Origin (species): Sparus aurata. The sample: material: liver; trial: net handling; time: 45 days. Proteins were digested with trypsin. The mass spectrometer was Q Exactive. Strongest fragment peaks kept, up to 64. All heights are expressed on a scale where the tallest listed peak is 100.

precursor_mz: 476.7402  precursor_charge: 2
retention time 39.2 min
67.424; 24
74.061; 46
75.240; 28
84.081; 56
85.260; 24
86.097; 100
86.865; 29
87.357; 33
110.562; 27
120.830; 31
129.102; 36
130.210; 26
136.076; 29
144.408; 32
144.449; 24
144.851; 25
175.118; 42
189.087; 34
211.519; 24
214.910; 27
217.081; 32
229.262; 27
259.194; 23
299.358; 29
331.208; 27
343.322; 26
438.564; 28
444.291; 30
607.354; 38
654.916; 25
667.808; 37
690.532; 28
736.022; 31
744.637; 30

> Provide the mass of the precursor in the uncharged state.
Mass (neutral) 951.466 Da, computed as (m/z − 1.00728) × 2.

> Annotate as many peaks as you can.
175.118 -> y1 +R, 331.208 -> y3 +VG, 444.291 -> y4 +L, 607.354 -> y5 +Y, 217.081 -> b2 +TD, 74.061 -> a1, 189.087 -> a2, 86.097 -> imm L/I, 136.076 -> imm Y

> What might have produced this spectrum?
TDEYLVGR, 99%

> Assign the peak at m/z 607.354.
Assignment for m/z 607.354: y5, i.e. the last 5 residues (YLVGR), charge 1+.

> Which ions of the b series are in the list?
b2.

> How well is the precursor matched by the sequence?
The m/z calculates to 476.7404, so the error is -0.3 ppm.